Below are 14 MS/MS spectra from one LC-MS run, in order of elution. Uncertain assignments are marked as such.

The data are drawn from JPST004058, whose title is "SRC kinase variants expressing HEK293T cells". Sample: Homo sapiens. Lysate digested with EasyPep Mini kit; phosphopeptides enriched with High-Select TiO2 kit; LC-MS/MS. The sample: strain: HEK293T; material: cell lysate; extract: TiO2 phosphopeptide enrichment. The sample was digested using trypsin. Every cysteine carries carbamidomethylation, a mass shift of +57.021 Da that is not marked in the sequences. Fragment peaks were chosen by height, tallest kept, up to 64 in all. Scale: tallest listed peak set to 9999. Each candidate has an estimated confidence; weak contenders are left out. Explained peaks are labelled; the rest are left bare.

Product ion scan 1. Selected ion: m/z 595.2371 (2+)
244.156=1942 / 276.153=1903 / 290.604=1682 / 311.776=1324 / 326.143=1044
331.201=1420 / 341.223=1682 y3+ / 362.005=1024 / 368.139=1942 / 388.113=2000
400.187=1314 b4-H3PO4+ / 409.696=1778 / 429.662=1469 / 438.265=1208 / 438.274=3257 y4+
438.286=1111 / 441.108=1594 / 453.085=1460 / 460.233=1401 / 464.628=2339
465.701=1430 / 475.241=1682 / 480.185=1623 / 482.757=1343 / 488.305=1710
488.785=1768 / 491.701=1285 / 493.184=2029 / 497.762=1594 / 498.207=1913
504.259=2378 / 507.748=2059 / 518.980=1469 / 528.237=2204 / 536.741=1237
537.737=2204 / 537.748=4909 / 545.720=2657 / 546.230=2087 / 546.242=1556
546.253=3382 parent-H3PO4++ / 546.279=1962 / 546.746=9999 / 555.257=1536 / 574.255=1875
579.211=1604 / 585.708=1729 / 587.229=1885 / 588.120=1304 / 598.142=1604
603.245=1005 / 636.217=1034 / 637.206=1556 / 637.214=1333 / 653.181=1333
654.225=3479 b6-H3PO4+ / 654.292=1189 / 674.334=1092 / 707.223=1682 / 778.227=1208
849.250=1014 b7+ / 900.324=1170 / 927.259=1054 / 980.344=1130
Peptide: S[Phospho]RSSSS[Phospho]PPPK (doubtful, 20%) / SRSS[Phospho]SS[Phospho]PPPK (doubtful, 20%) / SRS[Phospho]SSS[Phospho]PPPK (doubtful, 15%) / SRSSS[Phospho]S[Phospho]PPPK (doubtful, 10%) / none of these (doubtful, 35%)
Localization is not certain.

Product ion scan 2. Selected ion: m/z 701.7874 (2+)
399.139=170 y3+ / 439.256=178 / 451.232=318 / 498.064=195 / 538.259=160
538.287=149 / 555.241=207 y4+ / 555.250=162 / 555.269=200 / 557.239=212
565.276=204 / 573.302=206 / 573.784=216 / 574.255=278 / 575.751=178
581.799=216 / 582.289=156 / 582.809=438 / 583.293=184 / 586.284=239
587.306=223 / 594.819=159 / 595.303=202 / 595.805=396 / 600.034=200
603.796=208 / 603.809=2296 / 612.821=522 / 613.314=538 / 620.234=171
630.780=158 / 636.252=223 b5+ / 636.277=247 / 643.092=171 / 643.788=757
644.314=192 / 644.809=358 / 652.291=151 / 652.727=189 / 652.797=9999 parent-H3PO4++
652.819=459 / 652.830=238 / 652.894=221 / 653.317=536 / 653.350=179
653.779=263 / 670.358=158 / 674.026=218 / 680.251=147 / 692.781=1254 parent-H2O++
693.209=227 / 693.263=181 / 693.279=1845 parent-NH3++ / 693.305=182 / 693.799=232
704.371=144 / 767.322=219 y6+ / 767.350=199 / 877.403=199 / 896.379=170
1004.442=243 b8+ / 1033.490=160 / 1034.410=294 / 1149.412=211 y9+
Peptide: RPNTS[Phospho]PDRGS[Phospho]R (leaning, 80%) / RPNT[Phospho]SPDRGS[Phospho]R (doubtful, 10%)
Localization is not certain.

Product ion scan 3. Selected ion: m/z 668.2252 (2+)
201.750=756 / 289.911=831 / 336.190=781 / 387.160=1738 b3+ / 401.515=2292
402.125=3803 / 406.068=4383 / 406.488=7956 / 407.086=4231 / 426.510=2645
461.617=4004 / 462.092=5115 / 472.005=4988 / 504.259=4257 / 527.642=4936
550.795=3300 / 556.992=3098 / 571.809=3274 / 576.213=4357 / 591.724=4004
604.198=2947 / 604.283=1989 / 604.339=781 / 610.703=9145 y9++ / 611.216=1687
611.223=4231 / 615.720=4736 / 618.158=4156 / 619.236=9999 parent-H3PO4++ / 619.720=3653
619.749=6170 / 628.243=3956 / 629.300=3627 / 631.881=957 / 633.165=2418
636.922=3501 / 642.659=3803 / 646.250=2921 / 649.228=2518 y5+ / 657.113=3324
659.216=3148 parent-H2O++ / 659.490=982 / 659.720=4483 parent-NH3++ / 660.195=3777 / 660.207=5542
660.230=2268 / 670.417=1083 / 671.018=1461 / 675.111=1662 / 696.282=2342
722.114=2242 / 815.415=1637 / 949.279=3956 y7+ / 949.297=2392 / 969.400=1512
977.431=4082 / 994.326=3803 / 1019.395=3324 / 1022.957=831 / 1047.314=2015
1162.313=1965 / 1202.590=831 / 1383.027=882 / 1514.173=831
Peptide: DRDGY[Phospho]SY[Phospho]GSR (leaning, 75%) / DRDGY[Phospho]SYGS[Phospho]R (doubtful, 10%) / DRDGY[Phospho]S[Phospho]YGSR (doubtful, 5%)
Localization is not certain.

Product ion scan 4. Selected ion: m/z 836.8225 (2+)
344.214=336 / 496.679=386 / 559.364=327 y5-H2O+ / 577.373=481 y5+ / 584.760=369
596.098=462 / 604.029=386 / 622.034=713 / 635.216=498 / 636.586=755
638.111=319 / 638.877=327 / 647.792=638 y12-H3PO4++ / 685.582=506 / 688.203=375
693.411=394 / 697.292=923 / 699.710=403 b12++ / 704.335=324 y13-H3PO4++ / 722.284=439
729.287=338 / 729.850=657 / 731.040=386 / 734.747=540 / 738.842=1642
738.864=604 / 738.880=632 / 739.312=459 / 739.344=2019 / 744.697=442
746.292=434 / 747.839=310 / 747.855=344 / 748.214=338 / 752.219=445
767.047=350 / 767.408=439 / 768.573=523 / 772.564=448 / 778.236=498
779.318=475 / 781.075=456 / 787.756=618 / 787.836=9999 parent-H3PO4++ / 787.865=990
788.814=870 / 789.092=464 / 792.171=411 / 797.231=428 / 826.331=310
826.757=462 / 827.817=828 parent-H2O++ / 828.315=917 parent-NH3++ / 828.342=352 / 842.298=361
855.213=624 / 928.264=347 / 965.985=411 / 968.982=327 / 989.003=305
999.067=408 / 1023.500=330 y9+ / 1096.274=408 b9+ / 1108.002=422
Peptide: S[Phospho]LS[Phospho]DSESDDSKSKK (tentative, 45%) / S[Phospho]LSDS[Phospho]ESDDSKSKK (doubtful, 30%) / S[Phospho]LSDSES[Phospho]DDSKSKK (doubtful, 10%)
Localization is not certain.

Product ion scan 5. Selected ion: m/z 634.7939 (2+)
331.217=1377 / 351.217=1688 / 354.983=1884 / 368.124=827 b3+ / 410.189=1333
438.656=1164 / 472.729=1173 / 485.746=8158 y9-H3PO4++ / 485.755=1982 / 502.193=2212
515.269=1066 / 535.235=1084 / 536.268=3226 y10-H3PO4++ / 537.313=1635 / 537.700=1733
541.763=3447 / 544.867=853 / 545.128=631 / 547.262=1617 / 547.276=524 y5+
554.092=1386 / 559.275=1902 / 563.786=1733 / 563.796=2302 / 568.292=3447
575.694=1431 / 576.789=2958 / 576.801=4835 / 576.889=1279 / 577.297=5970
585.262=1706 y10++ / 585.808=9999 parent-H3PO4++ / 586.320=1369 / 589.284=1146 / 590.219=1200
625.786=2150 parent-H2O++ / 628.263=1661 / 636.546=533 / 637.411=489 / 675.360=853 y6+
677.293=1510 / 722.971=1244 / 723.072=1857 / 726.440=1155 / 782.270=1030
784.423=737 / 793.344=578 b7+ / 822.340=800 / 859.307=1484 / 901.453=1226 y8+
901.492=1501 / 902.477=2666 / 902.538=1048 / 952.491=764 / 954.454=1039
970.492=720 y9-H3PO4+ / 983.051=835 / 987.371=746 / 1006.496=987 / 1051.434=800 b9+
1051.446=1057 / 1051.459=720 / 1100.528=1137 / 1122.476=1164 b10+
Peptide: VTS[Phospho]PEKAEEAK (fairly confident, 95%)

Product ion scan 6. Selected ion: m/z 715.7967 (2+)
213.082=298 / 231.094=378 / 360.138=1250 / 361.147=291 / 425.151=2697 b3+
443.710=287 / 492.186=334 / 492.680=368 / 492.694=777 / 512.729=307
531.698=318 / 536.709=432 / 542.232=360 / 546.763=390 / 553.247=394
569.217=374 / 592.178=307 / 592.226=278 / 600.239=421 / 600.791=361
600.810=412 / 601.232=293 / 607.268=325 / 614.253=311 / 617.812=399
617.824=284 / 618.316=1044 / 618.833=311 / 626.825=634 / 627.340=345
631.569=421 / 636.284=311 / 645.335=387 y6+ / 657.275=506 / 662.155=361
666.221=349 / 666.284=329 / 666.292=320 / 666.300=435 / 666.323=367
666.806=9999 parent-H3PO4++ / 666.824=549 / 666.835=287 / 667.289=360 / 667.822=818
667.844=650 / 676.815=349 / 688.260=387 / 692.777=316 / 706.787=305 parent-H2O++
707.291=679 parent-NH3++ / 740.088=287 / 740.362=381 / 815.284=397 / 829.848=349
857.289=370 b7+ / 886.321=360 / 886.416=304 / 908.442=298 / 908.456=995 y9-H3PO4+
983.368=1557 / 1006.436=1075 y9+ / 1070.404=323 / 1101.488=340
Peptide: S[Phospho]RTPPS[Phospho]APSQSR (tentative, 50%) / SRT[Phospho]PPS[Phospho]APSQSR (doubtful, 30%) / none of these (doubtful, 20%)
Localization is not certain.

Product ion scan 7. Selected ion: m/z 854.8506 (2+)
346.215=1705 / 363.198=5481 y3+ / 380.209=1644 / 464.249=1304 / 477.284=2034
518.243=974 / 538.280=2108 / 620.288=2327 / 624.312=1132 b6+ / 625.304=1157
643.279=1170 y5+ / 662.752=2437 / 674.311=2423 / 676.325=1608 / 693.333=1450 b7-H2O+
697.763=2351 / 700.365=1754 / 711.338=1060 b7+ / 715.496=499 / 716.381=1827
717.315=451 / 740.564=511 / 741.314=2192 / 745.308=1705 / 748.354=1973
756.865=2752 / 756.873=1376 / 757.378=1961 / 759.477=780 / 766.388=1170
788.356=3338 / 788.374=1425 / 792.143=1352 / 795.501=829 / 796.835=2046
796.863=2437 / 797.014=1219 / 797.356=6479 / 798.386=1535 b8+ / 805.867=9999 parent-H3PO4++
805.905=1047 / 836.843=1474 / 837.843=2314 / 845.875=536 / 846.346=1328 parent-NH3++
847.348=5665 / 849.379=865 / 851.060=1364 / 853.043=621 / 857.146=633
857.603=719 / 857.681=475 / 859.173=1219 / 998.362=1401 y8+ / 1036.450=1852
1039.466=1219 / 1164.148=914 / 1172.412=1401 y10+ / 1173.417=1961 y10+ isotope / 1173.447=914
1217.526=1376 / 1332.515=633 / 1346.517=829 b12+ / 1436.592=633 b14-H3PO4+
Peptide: LHQSASSSTS[Phospho]S[Phospho]LSTR (doubtful, 30%) / LHQSASSSTS[Phospho]SLS[Phospho]TR (doubtful, 15%) / LHQSASSS[Phospho]TSS[Phospho]LSTR (doubtful, 10%) / LHQSASSST[Phospho]SS[Phospho]LSTR (doubtful, 5%) / none of these (tentative, 40%)
Localization is not certain.

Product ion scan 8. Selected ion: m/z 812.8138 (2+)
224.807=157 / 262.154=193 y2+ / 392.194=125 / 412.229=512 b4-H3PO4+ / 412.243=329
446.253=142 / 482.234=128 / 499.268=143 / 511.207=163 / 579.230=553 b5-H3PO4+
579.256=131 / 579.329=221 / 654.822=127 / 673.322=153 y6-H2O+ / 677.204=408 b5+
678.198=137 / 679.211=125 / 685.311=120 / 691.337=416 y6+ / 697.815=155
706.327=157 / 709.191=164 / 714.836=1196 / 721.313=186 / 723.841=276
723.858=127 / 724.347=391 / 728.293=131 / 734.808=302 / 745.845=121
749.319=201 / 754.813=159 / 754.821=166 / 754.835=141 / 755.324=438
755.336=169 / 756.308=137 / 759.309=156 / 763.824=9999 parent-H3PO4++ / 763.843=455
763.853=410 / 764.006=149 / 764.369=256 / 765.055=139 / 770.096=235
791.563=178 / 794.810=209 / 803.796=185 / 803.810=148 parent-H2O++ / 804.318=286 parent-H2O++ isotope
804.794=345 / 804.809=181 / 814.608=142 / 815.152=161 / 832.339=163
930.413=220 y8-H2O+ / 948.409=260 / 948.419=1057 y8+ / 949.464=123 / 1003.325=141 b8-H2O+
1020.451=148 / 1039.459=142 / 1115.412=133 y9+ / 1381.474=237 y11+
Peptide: SRS[Phospho]VS[Phospho]PCSNVESR (tentative, 60%) / S[Phospho]RSVS[Phospho]PCSNVESR (doubtful, 30%)
Localization is not certain.

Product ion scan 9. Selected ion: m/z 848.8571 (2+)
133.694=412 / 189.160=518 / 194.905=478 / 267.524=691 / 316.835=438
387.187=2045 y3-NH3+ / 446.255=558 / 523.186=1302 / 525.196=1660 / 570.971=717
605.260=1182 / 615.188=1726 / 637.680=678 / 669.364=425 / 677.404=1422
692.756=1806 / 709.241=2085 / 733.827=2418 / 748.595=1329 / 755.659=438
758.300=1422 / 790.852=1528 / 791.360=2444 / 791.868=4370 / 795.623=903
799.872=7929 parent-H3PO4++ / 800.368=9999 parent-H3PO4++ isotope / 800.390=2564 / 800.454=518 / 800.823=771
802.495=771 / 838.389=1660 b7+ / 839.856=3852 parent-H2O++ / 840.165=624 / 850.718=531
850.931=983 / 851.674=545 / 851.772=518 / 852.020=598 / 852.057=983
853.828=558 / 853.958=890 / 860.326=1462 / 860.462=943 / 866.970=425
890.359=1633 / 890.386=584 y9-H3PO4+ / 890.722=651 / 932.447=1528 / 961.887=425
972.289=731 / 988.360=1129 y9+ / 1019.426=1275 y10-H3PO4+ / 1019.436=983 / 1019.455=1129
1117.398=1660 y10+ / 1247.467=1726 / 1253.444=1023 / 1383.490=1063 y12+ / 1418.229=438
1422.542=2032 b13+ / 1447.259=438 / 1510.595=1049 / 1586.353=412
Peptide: LSLHEEEGS[Phospho]SGSEQK (doubtful, 35%) / LSLHEEEGSSGS[Phospho]EQK (doubtful, 30%) / LSLHEEEGSS[Phospho]GSEQK (doubtful, 25%)
Localization is not certain.

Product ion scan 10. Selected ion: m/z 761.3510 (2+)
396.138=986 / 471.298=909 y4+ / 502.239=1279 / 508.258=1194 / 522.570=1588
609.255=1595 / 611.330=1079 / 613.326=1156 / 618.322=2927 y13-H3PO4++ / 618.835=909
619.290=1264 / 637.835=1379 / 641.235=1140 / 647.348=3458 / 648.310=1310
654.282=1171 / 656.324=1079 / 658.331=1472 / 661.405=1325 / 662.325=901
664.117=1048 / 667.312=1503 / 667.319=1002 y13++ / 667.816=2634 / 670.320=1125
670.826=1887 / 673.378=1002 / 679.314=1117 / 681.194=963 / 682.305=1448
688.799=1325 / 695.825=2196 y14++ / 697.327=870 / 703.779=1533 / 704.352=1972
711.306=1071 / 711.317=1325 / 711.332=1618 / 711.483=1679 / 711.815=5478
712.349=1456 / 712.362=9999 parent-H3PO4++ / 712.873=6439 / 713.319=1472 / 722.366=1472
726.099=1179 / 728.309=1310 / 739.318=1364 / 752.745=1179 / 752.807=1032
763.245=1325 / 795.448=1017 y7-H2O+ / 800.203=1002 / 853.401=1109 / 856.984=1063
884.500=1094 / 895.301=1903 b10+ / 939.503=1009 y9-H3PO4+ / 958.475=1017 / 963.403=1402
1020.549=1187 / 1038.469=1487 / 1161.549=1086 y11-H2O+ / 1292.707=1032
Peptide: MGPGAAS[Phospho]GGERPNLK (fairly confident, 90%)

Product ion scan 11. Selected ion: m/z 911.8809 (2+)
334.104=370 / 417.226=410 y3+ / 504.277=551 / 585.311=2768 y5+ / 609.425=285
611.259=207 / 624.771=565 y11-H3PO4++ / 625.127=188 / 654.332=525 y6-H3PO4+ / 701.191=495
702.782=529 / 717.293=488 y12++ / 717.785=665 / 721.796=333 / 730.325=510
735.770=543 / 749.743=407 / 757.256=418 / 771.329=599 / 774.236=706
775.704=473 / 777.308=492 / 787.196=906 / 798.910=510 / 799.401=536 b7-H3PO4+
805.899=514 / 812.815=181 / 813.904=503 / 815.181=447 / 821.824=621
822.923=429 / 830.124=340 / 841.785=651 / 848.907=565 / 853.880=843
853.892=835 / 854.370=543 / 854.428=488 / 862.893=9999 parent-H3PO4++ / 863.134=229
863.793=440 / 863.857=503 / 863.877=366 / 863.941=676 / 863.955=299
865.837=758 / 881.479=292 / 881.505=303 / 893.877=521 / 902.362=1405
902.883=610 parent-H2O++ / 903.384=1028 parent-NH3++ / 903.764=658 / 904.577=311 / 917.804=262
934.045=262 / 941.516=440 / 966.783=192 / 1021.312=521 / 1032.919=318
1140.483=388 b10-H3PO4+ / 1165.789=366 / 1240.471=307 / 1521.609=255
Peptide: FLESPS[Phospho]RSSS[Phospho]PANQR (doubtful, 35%) / FLES[Phospho]PSRSSS[Phospho]PANQR (doubtful, 20%) / FLESPSRSS[Phospho]S[Phospho]PANQR (doubtful, 15%) / FLESPSRS[Phospho]SS[Phospho]PANQR (doubtful, 10%) / none of these (doubtful, 20%)
Localization is not certain.

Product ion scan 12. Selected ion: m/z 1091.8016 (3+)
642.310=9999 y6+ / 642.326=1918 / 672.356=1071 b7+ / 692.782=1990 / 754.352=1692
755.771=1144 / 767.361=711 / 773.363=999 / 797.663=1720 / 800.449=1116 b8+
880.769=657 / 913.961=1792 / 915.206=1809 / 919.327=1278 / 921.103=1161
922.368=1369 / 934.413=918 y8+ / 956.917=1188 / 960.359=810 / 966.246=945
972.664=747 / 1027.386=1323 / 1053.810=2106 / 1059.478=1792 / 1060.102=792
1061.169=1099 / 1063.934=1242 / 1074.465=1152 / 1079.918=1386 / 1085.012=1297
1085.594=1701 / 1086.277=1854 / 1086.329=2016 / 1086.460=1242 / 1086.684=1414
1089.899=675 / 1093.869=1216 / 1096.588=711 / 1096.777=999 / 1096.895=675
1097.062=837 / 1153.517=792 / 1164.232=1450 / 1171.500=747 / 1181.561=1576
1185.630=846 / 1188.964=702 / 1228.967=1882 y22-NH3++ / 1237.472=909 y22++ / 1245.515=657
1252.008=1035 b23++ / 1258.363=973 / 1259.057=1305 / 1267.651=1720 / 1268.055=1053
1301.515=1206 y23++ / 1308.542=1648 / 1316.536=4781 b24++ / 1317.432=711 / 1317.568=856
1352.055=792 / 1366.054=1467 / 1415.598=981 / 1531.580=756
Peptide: ITETGAVKPTGECSGEQS[Phospho]PDTNYEPPGEDK (tentative, 40%) / ITETGAVKPTGECSGEQSPDT[Phospho]NYEPPGEDK (doubtful, 5%) / ITETGAVKPTGECSGEQSPDTNY[Phospho]EPPGEDK (doubtful, 5%) / none of these (tentative, 50%)
Localization is not certain.

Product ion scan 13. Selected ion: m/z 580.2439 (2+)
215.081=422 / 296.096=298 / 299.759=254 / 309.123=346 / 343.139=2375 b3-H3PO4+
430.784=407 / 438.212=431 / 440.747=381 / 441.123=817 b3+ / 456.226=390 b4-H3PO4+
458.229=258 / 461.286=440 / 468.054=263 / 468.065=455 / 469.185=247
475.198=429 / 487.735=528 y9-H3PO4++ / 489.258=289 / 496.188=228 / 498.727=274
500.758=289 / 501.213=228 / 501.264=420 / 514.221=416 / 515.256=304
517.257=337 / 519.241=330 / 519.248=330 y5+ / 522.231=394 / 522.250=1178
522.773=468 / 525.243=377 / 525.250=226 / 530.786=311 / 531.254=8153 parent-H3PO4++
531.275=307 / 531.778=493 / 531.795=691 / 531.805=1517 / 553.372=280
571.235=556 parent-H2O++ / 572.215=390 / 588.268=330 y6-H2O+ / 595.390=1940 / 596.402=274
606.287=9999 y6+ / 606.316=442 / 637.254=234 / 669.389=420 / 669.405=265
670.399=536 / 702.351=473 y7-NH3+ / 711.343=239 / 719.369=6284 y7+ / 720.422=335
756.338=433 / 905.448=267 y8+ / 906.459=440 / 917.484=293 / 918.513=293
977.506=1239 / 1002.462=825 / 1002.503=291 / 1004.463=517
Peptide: SS[Phospho]WLSTEGGR (tentative, 60%) / S[Phospho]SWLSTEGGR (tentative, 40%)
Localization is not certain.

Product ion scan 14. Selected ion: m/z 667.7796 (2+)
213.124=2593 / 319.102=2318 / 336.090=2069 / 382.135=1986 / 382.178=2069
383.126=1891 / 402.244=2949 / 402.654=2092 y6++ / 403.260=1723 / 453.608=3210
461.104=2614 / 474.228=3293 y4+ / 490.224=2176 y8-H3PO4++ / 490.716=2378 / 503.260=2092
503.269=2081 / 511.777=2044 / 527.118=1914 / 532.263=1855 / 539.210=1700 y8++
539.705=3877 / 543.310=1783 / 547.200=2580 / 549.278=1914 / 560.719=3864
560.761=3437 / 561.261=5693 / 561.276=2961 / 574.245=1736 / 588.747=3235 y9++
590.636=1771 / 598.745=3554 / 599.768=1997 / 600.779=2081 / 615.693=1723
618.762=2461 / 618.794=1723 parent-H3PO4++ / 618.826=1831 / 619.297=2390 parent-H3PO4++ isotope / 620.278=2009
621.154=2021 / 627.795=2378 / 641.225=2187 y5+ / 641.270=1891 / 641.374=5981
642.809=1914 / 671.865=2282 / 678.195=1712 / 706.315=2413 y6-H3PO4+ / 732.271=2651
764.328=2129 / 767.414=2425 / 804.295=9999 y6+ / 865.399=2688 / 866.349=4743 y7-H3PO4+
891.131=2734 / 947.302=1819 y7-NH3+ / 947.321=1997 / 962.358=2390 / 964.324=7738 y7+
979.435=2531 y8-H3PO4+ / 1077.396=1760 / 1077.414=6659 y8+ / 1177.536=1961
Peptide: SAVLCYS[Phospho]PSDR (fairly confident, 95%)